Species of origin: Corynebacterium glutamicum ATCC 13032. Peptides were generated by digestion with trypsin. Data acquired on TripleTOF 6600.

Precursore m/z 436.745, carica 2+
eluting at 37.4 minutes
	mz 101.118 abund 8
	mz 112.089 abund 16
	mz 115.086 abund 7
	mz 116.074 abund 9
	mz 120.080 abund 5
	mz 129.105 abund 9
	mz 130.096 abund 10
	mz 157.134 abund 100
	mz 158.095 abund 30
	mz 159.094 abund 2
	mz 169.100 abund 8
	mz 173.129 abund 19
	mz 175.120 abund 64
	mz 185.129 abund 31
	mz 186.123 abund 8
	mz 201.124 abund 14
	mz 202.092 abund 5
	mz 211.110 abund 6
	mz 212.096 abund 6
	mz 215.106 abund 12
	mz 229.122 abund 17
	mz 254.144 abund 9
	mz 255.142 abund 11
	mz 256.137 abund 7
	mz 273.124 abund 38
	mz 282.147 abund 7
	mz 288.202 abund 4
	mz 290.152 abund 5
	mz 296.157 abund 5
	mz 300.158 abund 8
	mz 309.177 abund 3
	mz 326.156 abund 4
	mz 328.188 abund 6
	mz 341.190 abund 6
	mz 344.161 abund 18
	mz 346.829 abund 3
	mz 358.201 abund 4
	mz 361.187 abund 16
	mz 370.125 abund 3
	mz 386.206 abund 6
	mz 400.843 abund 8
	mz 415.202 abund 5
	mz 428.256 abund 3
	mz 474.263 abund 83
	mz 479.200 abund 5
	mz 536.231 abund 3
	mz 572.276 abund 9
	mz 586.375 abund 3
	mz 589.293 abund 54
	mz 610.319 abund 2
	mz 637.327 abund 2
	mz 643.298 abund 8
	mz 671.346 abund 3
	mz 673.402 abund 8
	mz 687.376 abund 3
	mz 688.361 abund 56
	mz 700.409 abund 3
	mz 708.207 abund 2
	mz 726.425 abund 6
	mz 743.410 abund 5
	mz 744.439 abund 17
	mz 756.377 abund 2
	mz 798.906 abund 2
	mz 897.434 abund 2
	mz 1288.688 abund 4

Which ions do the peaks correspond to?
{"157.134": "a2", "474.263": "y4", "175.120": "y1", "688.361": "y6", "589.293": "y5", "273.124": "y2-NH3", "185.129": "b2", "158.095": "y1-NH3", "344.161": "y3-NH3", "229.122": "y4-NH3++", "361.187": "y3", "112.089": "immonium R-NH3", "572.276": "y5-NH3", "300.158": "internal DLA", "328.188": "internal IVD", "290.152": "y2", "671.346": "y6-NH3"}

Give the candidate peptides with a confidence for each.
AIVDLADR
Probability: 0.99